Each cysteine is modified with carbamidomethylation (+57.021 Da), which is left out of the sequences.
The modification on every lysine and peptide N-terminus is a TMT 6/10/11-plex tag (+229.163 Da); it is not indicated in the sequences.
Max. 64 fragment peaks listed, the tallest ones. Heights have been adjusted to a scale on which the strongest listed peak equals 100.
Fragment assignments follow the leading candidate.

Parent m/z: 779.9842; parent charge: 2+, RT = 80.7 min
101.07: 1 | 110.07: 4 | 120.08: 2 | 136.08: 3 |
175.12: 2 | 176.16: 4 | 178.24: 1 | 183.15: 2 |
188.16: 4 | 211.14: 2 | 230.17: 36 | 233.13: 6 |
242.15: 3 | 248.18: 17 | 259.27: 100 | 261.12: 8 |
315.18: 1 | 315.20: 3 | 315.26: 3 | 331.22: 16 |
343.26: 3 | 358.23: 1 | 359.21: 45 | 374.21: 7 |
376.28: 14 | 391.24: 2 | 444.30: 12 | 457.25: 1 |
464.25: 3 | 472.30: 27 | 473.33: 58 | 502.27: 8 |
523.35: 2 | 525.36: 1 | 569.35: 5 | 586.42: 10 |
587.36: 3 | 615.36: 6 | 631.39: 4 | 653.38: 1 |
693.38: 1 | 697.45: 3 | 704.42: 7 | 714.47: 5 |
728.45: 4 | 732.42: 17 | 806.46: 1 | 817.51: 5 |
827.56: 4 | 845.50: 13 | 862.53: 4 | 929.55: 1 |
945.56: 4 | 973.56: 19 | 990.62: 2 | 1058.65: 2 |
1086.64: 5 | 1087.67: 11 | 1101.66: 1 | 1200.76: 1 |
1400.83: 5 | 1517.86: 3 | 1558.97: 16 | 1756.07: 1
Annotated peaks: {"376.28": "y1 +K", "473.33": "y2 +P", "586.42": "y3 +L", "714.47": "y4 +Q", "827.56": "y5 +L", "990.62": "y6 +Y", "1087.67": "y7 +P", "1200.76": "y8 +L", "359.21": "b1 +E", "472.30": "b2 +L", "569.35": "b3 +P", "732.42": "b4 +Y", "845.50": "b5 +L", "973.56": "b6 +Q", "1086.64": "b7 +L", "697.45": "y4-17", "331.22": "a1", "444.30": "a2", "704.42": "a4", "817.51": "a5", "945.56": "a6", "1058.65": "a7", "1558.97": "parent", "183.15": "internal LP-28", "211.14": "internal LP", "233.13": "internal PY-28", "242.15": "internal LQ", "261.12": "internal PY", "374.21": "internal LPY", "502.27": "internal PYLQ", "101.07": "imm Q", "136.08": "imm Y", "230.17": "intact tag"}
Best hit: ELPYLQLPK
Assignment confidence: secure
Also possible: none close
Modifications: only the fixed ones; Precursor error: +0.2 ppm; Bond coverage: 8 of 8; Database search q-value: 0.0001; Protein match: Phosphoenolpyruvate-protein phosphotransferase (ptsI, P08838); Protein positions: 341-349

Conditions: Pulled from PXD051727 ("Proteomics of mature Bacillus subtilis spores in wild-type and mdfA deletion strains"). Sampled organism(s): Bacillus subtilis PY79. Proteins were cut into peptides with trypsin. The instrument in this experiment was Orbitrap Fusion.